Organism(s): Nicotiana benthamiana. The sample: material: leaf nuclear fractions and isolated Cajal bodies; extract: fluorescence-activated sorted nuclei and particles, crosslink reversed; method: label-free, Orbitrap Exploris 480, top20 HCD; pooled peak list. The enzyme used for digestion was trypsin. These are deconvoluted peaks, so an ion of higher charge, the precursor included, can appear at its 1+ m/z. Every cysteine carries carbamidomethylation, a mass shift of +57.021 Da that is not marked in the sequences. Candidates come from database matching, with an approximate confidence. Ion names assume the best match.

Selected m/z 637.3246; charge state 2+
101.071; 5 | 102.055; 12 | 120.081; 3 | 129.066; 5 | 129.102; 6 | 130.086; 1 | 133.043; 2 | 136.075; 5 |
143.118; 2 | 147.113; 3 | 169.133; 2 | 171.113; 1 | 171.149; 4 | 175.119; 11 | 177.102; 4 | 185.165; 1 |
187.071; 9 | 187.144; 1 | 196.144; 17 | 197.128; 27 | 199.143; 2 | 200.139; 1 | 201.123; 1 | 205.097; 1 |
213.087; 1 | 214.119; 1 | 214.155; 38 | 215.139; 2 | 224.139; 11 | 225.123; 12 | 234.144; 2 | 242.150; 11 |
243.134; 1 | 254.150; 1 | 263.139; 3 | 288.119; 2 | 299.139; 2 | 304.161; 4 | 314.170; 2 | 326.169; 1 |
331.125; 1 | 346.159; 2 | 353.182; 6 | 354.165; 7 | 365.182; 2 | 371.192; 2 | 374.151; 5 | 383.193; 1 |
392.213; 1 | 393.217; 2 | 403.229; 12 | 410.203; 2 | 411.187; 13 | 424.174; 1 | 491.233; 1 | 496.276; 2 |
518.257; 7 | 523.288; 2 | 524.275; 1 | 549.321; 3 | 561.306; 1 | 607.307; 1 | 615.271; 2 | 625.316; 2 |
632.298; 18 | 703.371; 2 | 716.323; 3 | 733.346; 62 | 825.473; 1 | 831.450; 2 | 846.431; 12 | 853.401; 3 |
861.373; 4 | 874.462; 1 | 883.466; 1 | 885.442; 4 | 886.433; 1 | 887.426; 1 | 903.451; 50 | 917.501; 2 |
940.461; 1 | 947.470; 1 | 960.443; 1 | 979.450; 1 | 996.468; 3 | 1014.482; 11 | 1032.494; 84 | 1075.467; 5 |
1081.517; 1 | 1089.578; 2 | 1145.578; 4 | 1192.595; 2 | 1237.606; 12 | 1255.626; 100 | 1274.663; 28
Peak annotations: y1 (175.119) | y2 (304.161) | y3 (403.229) | y4 (518.257) | y5 (632.298) | y6 (733.346) | y7 (846.431) | y8 (903.451) | y9 (1032.494) | y10 (1145.578) | b2 (242.150) | b3 (371.192) | y5-NH3 (615.271) | y6-NH3 (716.323) | y8-H2O (885.442) | y8-NH3 (886.433) | y9-H2O (1014.482) | b2-H2O (224.139) | b2-NH3 (225.123) | b3-H2O (353.182) | b3-NH3 (354.165) | b4-H2O (410.203) | b4-NH3 (411.187) | b5-H2O (523.288) | b5-NH3 (524.275) | b6-NH3 (625.316) | b8-H2O (853.401) | b10-H2O (1081.517) | a1 (101.071) | a2 (214.155) | internal GL-CO (143.118) | internal GL (171.113) | internal EG (187.071) | internal LT-CO (187.144) | internal LT-H2O (197.128) | internal LT (215.139) | internal IE (243.134) | internal TND (331.125) | E immonium (102.055)
Ranked matches: {"QIEGLTNDVER": "99%"}
Chemical formula: C52H88N16O21; Bond coverage: 10 of 10; Precursor neutral mass: 1272.635 Da; Order taken from the database: none